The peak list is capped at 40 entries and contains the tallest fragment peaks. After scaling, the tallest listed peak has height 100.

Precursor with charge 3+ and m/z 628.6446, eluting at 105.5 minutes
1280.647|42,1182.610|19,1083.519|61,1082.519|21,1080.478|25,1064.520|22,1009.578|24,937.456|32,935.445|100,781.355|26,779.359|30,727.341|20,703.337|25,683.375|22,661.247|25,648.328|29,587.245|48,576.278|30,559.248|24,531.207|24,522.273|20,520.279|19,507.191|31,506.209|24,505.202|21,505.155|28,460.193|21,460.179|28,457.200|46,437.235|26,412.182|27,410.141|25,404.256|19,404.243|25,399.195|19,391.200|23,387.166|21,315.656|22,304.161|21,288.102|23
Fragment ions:
404.26  y3 +EKK
648.33  y5 +ED
779.36  y6 +M
935.45  y8 +GV
1082.52  y9 +F
1280.65  y11 +VV
457.20  b5
703.34  b7 +FV
315.66  y5-H2O++
1064.52  y9-H2O
587.25  b6-NH3
505.16  internal MEDE
Peptide: VDGNAFVVFGVMEDEKK
P(correct): 0.99
Modified residues: none | Formula: C84H130N20O27S | Calculated mass: 1882.9135 Da | Precursor error: -0.8 ppm | Explained intensity: 38% | Backbone bonds with an ion: 8 of 16 | Precursor neutral mass: 1882.912 Da

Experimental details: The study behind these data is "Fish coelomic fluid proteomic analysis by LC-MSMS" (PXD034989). Digestion protease: trypsin. The spectra were recorded on timsTOF Pro.